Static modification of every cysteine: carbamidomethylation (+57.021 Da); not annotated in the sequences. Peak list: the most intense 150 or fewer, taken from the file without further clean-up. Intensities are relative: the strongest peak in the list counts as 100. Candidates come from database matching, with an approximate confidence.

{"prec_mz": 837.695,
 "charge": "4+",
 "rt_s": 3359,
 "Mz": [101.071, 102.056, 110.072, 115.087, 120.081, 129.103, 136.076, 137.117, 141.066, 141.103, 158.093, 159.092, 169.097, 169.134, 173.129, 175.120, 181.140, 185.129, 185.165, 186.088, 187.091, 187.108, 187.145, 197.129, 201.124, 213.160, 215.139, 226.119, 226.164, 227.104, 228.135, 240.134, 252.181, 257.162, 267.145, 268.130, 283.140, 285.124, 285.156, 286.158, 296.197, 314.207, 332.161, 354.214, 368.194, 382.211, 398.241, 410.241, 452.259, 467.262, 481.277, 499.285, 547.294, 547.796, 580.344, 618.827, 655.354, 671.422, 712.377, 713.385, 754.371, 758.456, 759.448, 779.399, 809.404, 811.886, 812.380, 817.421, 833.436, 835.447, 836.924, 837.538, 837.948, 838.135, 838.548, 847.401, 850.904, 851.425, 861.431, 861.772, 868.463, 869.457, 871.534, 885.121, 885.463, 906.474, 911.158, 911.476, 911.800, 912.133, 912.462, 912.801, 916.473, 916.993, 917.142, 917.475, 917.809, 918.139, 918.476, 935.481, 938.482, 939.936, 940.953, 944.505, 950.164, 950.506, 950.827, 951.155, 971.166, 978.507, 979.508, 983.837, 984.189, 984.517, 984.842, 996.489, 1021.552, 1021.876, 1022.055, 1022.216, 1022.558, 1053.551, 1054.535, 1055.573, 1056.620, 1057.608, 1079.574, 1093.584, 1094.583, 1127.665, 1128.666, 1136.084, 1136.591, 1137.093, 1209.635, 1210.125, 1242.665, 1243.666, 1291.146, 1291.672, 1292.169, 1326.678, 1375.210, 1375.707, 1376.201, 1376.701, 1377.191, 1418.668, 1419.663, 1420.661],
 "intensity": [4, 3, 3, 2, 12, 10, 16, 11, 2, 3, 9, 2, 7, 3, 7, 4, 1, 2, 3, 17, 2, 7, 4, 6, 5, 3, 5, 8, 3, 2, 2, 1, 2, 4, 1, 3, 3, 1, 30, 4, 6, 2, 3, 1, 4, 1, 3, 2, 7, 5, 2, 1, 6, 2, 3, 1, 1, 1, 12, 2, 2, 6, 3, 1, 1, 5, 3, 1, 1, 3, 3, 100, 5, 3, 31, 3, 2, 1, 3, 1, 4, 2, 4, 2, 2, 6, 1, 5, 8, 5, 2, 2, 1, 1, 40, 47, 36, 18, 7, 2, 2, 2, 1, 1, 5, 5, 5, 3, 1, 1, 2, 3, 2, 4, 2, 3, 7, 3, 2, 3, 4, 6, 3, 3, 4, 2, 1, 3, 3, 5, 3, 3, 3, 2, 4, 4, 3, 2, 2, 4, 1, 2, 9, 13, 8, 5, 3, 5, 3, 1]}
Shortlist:
  NAVITVPAYFNDSQRQATKDAGQISGLNVLR as its M+1 isotope (90%)
Formula: C145H236N44O47
Share of listed intensity explained: 51%
Bond coverage: 18 of 30
Protein match: Stress-70 protein, mitochondrial (HSPA9, P38646)
Protein's organism: Homo sapiens
Observed mass: 3346.751 Da (M+1 peak)
Residues the ladder does not order: N1-A2, N11-D12, S13-A17, T18-K19, G22-Q23, G26-L30
Interpreted peaks: y25^3+i 917.475; y25^3 917.142; y25^3+2i 917.809; b3 285.156; y25^3+3i 918.139; b2 186.088; imm(Y) 136.076; y25^2+i 1375.707; imm(F) 120.081; y25^2 1375.210; a2 158.093; y25^2+2i 1376.201; y19^2 1021.552; internal TV-28 173.129; internal PA 169.097; internal VIT-18 296.197; internal VP 197.129; y7 758.456; internal TV 201.124; y11 1127.665; internal IT 215.139; y26^3+i 950.506; y26^3 950.164; y25^2+3i 1376.701; y19^2+2i 1022.558; imm(Q) 101.071; a3 257.162; y8 871.534; y1 175.120; internal IT-28 187.145; y22^2 1209.635; y10 1056.620; b3+i 286.158; y11+i 1128.666; y27^3 983.837; y21^2+i 1136.591; y21^2 1136.084; internal PA-28 141.103; b6-18 580.344; internal VI-28 185.165; internal VI 213.160; internal PAY 332.161; b4 398.241; internal VP-28 169.134; y12 1242.665; b3-17 268.130; b5-18 481.277; internal VIT 314.207; y12+i 1243.666; y19^2+i 1022.055; b17^2 938.482; y23^2 1291.146; y24^2 1326.678; y21^2+2i 1137.093; internal LN 228.135; b2+i 187.091; b5 499.285; y6 671.422; b3-18 267.145

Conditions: Organism(s): Homo sapiens. Sample conditions: material: cell lysate; method: SILAC, Q Exactive; silac pair: MCF-10A vs MCF-7. The peptides come from proteins digested with trypsin. Fragmentation method: HCD.